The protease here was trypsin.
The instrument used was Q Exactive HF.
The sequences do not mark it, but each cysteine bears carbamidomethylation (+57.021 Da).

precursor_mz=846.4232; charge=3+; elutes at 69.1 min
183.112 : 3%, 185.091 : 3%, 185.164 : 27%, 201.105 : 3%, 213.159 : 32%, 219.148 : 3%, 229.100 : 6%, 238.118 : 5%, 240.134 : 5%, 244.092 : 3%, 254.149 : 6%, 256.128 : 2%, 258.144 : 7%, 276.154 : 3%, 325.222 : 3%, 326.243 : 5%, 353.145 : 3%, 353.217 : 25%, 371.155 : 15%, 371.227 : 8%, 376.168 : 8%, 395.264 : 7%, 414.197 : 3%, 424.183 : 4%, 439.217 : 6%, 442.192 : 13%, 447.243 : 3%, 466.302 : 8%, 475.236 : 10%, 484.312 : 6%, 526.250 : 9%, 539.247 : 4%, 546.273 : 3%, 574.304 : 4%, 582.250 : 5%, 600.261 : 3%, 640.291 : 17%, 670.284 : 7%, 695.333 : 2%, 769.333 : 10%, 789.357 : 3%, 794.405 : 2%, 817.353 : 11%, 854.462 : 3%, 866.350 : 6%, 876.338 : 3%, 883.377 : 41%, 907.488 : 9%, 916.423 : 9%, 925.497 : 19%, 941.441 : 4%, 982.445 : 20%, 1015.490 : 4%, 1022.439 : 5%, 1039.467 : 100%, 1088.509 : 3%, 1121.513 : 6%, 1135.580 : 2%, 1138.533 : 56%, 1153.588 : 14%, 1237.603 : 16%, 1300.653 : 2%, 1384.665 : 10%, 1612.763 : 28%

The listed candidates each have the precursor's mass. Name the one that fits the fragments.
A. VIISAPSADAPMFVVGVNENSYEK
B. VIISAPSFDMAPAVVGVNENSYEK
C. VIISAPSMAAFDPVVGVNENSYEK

The answer is A. The matched b and y ions number 20 for A, 15 for B and 15 for C.

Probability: 99%
What each peak is:
| m/z | ion |
|---|---|
| 1039.467 | y9 |
| 1138.533 | y10 |
| 883.377 | y7 |
| 213.159 | b2 |
| 1612.763 | y14 |
| 185.164 | a2 |
| 982.445 | y8 |
| 925.497 | b10 |
| 640.291 | y5 |
| 1237.603 | y11 |
| 371.155 | internal PSAD |
| 1153.588 | b12 |
| 442.192 | y7++ |
| 1384.665 | y12 |
| 769.333 | y6 |
| 475.236 | internal PMFV |
| 907.488 | b10-H2O |
| 526.250 | y4 |
| 466.302 | b5-H2O |
| 376.168 | y6-H2O++ |
| 395.264 | b4-H2O |
| 258.144 | y2-H2O |
| 484.312 | b5 |
| 439.217 | y3 |
| 229.100 | internal PM |
| 1121.513 | y10-NH3 |
| 866.350 | y7-NH3 |
| 1022.439 | y9-NH3 |
| 326.243 | b3 |
| 238.118 | internal SAP-H2O |
| 574.304 | internal PMFVV |
| 539.247 | internal PSADAP |
| 244.092 | internal NE |
| 276.154 | y2 |
| 854.462 | b9 |
| 185.091 | internal PS |
| 201.105 | internal PM-CO |
| 1300.653 | b13 |
| 1135.580 | b12-H2O |
| 256.128 | internal SAP |